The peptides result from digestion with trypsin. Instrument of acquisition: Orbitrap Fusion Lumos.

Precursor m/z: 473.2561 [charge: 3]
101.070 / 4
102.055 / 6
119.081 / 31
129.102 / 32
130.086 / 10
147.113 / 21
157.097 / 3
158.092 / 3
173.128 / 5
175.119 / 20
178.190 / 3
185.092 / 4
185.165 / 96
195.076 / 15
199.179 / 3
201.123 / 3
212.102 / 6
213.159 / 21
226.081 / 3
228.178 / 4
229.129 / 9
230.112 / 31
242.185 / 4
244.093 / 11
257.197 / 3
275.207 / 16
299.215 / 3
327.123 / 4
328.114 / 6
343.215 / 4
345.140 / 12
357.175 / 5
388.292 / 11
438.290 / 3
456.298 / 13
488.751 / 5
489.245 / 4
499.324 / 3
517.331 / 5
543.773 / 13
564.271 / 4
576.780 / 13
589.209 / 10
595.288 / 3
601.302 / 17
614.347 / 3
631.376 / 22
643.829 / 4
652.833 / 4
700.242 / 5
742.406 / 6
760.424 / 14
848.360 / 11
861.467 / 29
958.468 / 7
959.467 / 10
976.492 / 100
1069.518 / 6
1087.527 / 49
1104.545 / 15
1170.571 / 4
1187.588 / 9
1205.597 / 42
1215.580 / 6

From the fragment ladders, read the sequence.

Charge 3+ and m/z 473.2561 put the neutral mass of the precursor at 1416.746 Da.

Reading from the C-terminal end, the y series starts at water plus a proton (19.018):
y1 147.113: +128.095 = K
y2 275.207: +128.094 = K
y3 388.292: +113.085 = L/I
y4 517.331: +129.039 = E
y5 631.376: +114.045 = N
y6 760.424: +129.048 = E
y7 861.467: +101.043 = T
y8 976.492: +115.025 = D
y9 1104.545: +128.053 = Q
y10 1205.597: +101.052 = T
Difference between MH+ and the last y ion: 212.16 = a gap (could be L/I + V, in either order)

The steps fix [gap 212.16]TQDTENELKK, where a mass stands for residues that they leave open. L stands for leucine or isoleucine, which have the same mass.

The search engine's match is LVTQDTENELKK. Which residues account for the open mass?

212.16 = LV (calculated 212.152)
Calculated mass 1416.746 Da; observed 1416.746 Da.

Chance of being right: 99%
Fragment ions:
m/z 976.492: y(8)
m/z 185.165: a(2)
m/z 1087.527: y(9)-NH3
m/z 1205.597: y(10)
m/z 129.102: y(1)-H2O
m/z 230.112: internal TQ
m/z 861.467: y(7)
m/z 631.376: y(5)
m/z 213.159: b(2)
m/z 147.113: y(1)
m/z 275.207: y(2)
m/z 1104.545: y(9)
m/z 760.424: y(6)
m/z 543.773: y(9)-H2O²⁺
m/z 345.140: internal TQD
m/z 244.093: internal QD
m/z 388.292: y(3)
m/z 959.467: y(8)-NH3
m/z 130.086: y(1)-NH3
m/z 1187.588: y(10)-H2O
m/z 212.102: internal TQ-H2O
m/z 742.406: y(6)-H2O
m/z 102.055: immonium E
m/z 357.175: internal NEL
m/z 488.751: y(8)²⁺
m/z 517.331: y(4)
m/z 173.128: internal VT-CO
m/z 101.070: immonium Q
m/z 652.833: y(11)²⁺
m/z 242.185: internal LK
m/z 643.829: y(11)-H2O²⁺
m/z 614.347: y(5)-NH3
m/z 201.123: internal VT
m/z 257.197: y(2)-H2O
m/z 499.324: y(4)-H2O